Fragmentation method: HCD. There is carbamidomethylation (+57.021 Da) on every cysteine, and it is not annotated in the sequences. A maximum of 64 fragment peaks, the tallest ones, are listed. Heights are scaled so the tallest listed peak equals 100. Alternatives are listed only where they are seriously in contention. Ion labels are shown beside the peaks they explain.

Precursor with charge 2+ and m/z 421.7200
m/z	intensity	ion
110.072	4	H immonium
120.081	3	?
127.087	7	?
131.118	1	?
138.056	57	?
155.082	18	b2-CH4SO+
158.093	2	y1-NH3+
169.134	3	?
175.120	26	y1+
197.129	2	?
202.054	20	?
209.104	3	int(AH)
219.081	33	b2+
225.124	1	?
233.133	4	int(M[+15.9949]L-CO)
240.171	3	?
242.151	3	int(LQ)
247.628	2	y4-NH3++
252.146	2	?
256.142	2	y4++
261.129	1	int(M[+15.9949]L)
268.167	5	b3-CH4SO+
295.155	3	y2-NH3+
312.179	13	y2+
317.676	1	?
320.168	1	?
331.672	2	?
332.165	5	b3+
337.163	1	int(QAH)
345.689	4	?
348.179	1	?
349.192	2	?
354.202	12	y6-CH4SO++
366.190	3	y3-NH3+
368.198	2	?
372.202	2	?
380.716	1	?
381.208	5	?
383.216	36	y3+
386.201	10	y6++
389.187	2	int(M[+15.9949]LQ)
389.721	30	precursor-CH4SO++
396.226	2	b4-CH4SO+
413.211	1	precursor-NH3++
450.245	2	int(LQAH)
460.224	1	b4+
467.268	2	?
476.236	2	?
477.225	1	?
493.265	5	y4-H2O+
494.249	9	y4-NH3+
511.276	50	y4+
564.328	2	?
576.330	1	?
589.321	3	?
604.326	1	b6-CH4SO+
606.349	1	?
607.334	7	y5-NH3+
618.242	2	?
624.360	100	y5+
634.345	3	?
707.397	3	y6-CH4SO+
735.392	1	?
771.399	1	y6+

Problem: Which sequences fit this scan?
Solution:
- AM[+15.9949]LQAHR (firm, 99%)

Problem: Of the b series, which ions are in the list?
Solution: b2, b3 and b4.

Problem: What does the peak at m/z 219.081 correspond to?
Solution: m/z 219.081, ion b2+, the first 2 residues (AM), charge 1+.

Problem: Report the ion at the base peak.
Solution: The identity of the m/z 624.360 peak is y5+: the last 5 residues (LQAHR), charge 1+.